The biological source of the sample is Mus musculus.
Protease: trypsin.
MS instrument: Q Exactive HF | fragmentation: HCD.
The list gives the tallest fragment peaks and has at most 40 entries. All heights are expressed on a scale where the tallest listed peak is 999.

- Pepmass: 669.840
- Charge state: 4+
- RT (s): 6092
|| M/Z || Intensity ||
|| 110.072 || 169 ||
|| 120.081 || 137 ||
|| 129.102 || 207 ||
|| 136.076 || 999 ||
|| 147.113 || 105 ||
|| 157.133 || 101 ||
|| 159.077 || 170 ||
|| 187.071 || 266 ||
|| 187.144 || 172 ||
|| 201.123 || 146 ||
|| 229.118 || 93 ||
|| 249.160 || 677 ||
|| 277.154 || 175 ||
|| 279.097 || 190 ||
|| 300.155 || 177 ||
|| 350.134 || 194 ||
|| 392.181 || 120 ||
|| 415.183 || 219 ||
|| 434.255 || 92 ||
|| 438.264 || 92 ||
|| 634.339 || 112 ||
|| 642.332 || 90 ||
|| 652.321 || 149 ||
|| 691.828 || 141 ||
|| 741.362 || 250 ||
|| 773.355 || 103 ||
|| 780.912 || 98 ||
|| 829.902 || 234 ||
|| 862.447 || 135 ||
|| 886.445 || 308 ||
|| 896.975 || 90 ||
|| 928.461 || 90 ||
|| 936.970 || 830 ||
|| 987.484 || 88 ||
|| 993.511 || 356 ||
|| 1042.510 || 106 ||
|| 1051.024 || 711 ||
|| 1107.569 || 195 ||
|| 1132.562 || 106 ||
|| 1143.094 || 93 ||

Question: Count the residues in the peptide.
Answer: Peptide length = 22 residues.

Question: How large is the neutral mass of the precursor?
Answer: In daltons, 2675.331, from (m/z − 1.00728) × 4.

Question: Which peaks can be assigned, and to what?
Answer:
ion	m/z
y1 +K	147.113
y3 +RM	434.255
y7	987.484
y12(2+)	773.355
y13(2+) +I	829.902
y14(2+) +L	886.445
y15(2+) +T	936.970
y16(2+) +I	993.511
y17(2+) +D	1051.024
y18(2+) +L	1107.569
y19(2+) +A	1143.094
b2 +IY	277.154
b3 +D	392.181
y1-H2O	129.102
y15-NH3(2+)	928.461
y17-NH3(2+)	1042.510
a2	249.160
int(DA-CO)	159.077
int(DA)	187.071
int(LD-CO)	201.123
int(LD)	229.118
int(YD)	279.097
int(DAL)	300.155
int(YDA)	350.134
int(DALD)	415.183
imm F	120.081
imm Y	136.076

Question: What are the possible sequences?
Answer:
  IYDALDITLIERGESFYQDRMK (confident, 99%)

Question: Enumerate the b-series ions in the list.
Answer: b2 and b3.

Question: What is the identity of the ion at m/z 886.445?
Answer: That peak, m/z 886.445, is y14(2+): the last 14 residues (LIERGESFYQDRMK), charge 2+.

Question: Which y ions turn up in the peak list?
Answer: y1, y3, y7, y12, y13, y14, y15, y16, y17, y18 and y19.

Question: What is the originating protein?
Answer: Arginine--tRNA ligase, cytoplasmic (Rars1, Q9D0I9), residues 322 to 343.